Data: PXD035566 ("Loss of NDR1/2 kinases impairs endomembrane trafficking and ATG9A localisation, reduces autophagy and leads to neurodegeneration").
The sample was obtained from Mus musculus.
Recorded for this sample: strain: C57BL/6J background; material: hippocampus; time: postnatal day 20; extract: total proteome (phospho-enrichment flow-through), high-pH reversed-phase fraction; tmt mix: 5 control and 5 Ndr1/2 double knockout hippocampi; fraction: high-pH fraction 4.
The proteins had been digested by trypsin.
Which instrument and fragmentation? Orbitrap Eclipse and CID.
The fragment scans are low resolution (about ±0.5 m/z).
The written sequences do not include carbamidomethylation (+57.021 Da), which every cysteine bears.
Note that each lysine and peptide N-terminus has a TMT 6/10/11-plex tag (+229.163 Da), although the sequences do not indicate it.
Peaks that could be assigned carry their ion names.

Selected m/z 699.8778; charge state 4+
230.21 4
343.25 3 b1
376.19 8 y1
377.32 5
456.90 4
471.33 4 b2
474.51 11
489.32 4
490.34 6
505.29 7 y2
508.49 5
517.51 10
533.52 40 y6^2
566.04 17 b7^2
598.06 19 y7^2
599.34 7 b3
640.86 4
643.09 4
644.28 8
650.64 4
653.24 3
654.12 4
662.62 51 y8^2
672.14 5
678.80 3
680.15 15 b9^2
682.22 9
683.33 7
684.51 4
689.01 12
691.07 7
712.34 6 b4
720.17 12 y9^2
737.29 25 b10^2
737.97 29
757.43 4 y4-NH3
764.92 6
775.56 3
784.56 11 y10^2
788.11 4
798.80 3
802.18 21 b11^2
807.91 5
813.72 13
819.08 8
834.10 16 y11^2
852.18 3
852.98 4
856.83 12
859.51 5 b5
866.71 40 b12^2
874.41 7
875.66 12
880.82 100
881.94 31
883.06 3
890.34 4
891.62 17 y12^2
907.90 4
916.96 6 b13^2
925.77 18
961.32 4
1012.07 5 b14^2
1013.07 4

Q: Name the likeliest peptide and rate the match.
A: LQQLFRDVEDEETW[Trp->Kynurenin]IREK [probable]